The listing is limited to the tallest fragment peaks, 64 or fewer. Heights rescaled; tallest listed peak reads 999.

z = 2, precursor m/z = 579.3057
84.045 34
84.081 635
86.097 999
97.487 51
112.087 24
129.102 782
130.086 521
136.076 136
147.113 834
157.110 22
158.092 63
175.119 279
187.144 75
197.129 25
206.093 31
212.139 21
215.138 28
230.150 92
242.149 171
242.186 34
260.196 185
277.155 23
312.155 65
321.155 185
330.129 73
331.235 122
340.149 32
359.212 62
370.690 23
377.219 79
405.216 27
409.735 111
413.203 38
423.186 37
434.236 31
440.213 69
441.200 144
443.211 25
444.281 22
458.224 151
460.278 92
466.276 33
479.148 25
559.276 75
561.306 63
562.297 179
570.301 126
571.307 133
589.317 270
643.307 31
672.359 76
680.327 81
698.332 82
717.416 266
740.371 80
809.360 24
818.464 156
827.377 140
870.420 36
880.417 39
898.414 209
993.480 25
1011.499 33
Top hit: (pyro)-QDLTKEEAIK 99%
Mods: cyclisation to pyroglutamate on the N-terminus
Formula: C50H84N12O19
Precursor error: -0.6 ppm
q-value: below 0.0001
Taxon: Saccharomyces cerevisiae
Residues the ladder does not order: Q1-D2
Labelled peaks: a1 = 84.045, imm. K-NH3 = 84.081, imm. L/I = 86.097, y1-H2O = 129.102, y1-NH3 = 130.086, y1 = 147.113, int(LT-CO) = 187.144, int(LT-H2O) = 197.129, int(TK-H2O) = 212.139, int(LT) = 215.138, int(TK) = 230.150, y2-H2O = 242.186, y2 = 260.196, a3 = 312.155, int(EEA) = 330.129, y3 = 331.235, b3 = 340.149, y6²⁺ = 359.212, y7²⁺ = 409.735, a4 = 413.203, b4-H2O = 423.186, b4 = 441.200, int(EEAI) = 443.211, int(KEEA) = 458.224, y4 = 460.278, y8²⁺ = 466.276, p-H2O²⁺ = 570.301, y5-H2O = 571.307, y5 = 589.317, b6-H2O = 680.327, b6 = 698.332, y6 = 717.416, b7-H2O = 809.360, y7 = 818.464, b7 = 827.377, a8 = 870.420, b8-H2O = 880.417, b8 = 898.414, b9-H2O = 993.480, b9 = 1011.499

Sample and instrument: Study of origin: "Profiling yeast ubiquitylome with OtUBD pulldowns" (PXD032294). The origin of the sample is Saccharomyces cerevisiae. Sample conditions: material: whole cell lysate, affinity pulldown eluate; medium: YPD; time: mid-exponential phase. Digestion was done with trypsin. Note that the instrument was Q Exactive.